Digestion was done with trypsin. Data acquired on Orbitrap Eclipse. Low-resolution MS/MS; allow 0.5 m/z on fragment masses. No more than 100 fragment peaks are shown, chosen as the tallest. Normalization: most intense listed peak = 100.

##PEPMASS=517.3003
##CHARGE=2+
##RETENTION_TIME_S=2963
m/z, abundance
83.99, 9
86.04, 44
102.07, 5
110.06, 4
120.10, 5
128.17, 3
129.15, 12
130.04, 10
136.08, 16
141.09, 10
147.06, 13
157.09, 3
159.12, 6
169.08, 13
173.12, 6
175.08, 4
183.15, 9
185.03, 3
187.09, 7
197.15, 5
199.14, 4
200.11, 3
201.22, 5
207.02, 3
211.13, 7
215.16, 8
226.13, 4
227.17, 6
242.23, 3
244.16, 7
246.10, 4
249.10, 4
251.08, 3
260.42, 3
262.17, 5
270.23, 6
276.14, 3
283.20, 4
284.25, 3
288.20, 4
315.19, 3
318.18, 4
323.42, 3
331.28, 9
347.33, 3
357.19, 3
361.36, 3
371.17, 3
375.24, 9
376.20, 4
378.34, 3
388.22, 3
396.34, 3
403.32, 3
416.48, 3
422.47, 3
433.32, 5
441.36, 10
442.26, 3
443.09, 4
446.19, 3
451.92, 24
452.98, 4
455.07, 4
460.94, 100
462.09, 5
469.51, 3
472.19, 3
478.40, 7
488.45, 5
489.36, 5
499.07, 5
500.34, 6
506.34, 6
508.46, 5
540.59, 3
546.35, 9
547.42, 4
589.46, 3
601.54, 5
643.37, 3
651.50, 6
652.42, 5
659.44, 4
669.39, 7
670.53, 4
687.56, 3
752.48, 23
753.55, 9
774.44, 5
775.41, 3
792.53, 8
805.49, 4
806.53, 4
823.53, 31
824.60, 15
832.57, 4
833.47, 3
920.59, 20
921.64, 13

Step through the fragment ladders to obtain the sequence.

Precursor m/z = 517.3003, charge = 2+, neutral mass = 1032.586 Da.

y series, reading in from the C-terminus, initial value water plus a proton (19.018):
y1 147.06: +128.04 = K/Q
y2 262.17: +115.11 = D
y3 375.24: +113.07 = L/I
y4 488.45: +113.21 = L/I
y5 651.50: +163.05 = Y
y6 752.48: +100.98 = T
y7 823.53: +71.05 = A
y8 920.59: +97.06 = P
End of the y ladder to MH+: 113.00 = L/I

b fragments, read from the N-terminus, starting with one proton (1.007):
b2 211.13: +210.12 = possibly L/I + P
b? 546.35: +335.22 = a gap of unknown composition
b? 659.44: +113.09 = L/I
From the final b ion to the full peptide (MH+, water subtracted): 356.14 = a gap of unknown composition

The match is the peptide IPATYILDK. Its calculated mass is 1032.586 Da. Telling L from I or K from Q takes more than these masses.

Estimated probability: 99%
Peak labels: 147.06 y1, 262.17 y2, 375.24 y3, 488.45 y4, 651.50 y5, 752.48 y6, 823.53 y7, 920.59 y8, 460.94 y8++, 211.13 b2, 546.35 b5, 659.44 b6, 129.15 y1-H2O, 244.16 y2-H2O, 805.49 y7-H2O, 451.92 y8-H2O++, 183.15 a2, 136.08 Imm-Y, 547.42 b5 iso1, 753.55 y6 iso1, 824.60 y7 iso1, 921.64 y8 iso1